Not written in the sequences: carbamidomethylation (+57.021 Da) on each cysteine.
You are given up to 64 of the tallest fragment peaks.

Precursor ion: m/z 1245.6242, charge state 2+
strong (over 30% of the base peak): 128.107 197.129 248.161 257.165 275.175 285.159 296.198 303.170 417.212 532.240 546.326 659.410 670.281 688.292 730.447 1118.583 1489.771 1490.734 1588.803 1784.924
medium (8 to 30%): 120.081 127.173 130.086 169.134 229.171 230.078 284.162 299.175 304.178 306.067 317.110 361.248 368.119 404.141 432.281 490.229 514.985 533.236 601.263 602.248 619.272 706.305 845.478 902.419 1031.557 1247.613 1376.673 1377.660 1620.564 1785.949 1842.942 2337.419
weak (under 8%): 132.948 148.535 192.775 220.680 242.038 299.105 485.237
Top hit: (+42.01)-LFNDSSPVVLEESWDALNAITK
Estimated confidence: fairly confident, 90%
Calculated monoisotopic mass: 2489.2326 Da
Precursor error: +0.5 ppm
Matched intensity: 78%
Bond coverage: 18 of 21
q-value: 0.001
Peak annotations:
mz,ion
248.16,y2
361.25,y3
432.28,y4
546.33,y5
659.41,y6
730.45,y7
845.48,y8
1031.56,y9
1118.58,y10
1247.61,y11
1376.67,y12
1489.77,y13
1588.80,y14
1784.92,y16
303.17,b2
417.21,b3
532.24,b4
619.27,b5
706.31,b6
902.42,b8
130.09,y1-NH3
285.16,b2-H2O
601.26,b5-H2O
602.25,b5-NH3
688.29,b6-H2O
128.11,a1
275.18,a2
169.13,internal-PV-CO
197.13,internal-PV
230.08,internal-ND
284.16,internal-SPV
296.20,internal-PVV
317.11,internal-NDS
404.14,internal-NDSS
120.08,immonium F

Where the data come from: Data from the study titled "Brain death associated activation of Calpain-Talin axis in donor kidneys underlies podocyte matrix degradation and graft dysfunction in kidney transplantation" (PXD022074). The sample was obtained from Homo sapiens. Experimental condition: run type: fraction series; material: kidney cortex biopsy, pooled; fraction: gel slice 04. Peptides were generated by digestion with trypsin. Instrument: Q Exactive HF.